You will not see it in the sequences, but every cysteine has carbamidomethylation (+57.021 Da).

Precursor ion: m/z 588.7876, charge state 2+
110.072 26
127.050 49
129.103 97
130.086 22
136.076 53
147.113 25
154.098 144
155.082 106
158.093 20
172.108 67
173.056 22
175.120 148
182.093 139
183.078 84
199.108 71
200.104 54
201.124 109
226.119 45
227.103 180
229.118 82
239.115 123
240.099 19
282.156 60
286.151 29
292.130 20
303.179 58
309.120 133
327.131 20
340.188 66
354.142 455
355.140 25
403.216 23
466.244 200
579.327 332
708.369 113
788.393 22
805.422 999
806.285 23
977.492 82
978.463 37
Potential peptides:
- QAGDPELYQR (0.99)
Modifications: none | Molecular formula: C50H77N15O18 | Calculated mass: 1175.5571 Da | Backbone bonds with an ion: 7 of 9 | Source protein: Protein transport protein Sec16B (SEC16B, Q96JE7) | Protein positions: 536-545 | Residues the ladder does not order: Q1-A2, G3-D4
Ion assignments:
175.12: y1
303.18: y2
466.24: y3
579.33: y4
708.37: y5
805.42: y6
403.22: y6^2
200.10: b2
158.09: y1-17
286.15: y2-17
788.39: y6-17
182.09: b2-18
183.08: b2-17
239.12: b3-18
240.10: b3-17
354.14: b4-18
172.11: a2
173.06: int. GD
199.11: int. PE-28
227.10: int. PE
292.13: int. YQ
340.19: int. PEL
136.08: Imm-Y

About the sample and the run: Organism: Homo sapiens. Fragmentation method: HCD.